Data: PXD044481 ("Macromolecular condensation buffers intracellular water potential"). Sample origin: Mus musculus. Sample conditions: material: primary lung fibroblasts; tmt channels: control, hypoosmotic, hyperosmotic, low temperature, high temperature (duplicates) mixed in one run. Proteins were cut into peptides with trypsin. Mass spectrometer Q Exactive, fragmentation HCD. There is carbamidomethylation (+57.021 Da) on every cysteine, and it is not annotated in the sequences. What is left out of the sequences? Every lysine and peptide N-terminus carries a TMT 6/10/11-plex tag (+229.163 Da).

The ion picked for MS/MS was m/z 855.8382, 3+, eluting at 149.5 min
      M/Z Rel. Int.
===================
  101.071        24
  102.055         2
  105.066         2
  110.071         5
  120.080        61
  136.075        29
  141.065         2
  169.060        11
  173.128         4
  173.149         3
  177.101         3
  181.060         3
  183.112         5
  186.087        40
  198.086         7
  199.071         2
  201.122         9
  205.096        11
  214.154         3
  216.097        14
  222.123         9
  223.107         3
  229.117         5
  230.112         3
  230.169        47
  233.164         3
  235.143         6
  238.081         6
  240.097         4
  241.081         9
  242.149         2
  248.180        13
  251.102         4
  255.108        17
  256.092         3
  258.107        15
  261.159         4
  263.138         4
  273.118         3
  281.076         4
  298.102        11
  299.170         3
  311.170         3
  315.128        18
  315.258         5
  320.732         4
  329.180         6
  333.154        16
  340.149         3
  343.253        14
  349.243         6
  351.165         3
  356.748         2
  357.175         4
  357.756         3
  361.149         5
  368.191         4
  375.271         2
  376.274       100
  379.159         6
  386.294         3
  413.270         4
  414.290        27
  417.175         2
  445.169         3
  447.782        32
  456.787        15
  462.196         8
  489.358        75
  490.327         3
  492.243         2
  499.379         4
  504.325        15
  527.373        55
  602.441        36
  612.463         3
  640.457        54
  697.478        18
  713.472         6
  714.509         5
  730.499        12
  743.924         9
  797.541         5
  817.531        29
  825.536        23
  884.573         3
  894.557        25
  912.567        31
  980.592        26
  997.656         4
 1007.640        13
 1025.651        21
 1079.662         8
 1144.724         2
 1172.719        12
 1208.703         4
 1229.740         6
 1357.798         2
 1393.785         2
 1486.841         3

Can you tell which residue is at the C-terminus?
It is lysine (K).

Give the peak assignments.
101.071 = imm. Q, 102.055 = imm. E, 120.080 = imm. F, 136.075 = imm. Y, 173.128 = int SL-CO, 177.101 = int FG-CO, 183.112 = int SL-H2O, 186.087 = int GQ, 198.086 = int QS-H2O, 201.122 = int SL, 205.096 = int FG, 214.154 = int QL-CO, 216.097 = int QS, 223.107 = int YS-CO, 229.117 = int EV, 230.112 = int QE-CO, 230.169 = whole tag, 233.164 = int LF-CO, 235.143 = int VY-CO, 240.097 = int QE-H2O, 242.149 = int QL, 251.102 = int YS, 255.108 = int GQS-H2O, 258.107 = int QE, 261.159 = int LF, 263.138 = int VY, 273.118 = int GQS, 299.170 = int IGQ, 311.170 = int QSL-H2O, 315.128 = int GQE, 315.258 = a1, 329.180 = int QSL, 333.154 = int FGQ, 343.253 = b1, 357.175 = int QEV, 361.149 = int YSQ-H2O, 376.274 = y1, 379.159 = int YSQ, 386.294 = a2, 414.290 = b2, 462.196 = int FGQE, 489.358 = y2, 492.243 = int YSQL, 499.379 = a3, 527.373 = b3, 602.441 = y3, 612.463 = a4, 640.457 = b4, 697.478 = b5, 713.472 = y4-NH3, 730.499 = y4, 797.541 = a6, 817.531 = y5, 825.536 = b6, 884.573 = a7, 894.557 = b7-H2O, 912.567 = b7, 980.592 = y6, 997.656 = a8, 1007.640 = b8-H2O, 1025.651 = b8, 1079.662 = y7, 1144.724 = a9, 1172.719 = b9, 1208.703 = y8, 1229.740 = b10, 1357.798 = b11, 1393.785 = y10, 1486.841 = b12

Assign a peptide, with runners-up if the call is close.
LALIGQSLFGQEVYSQLLK
Match confidence: 0.99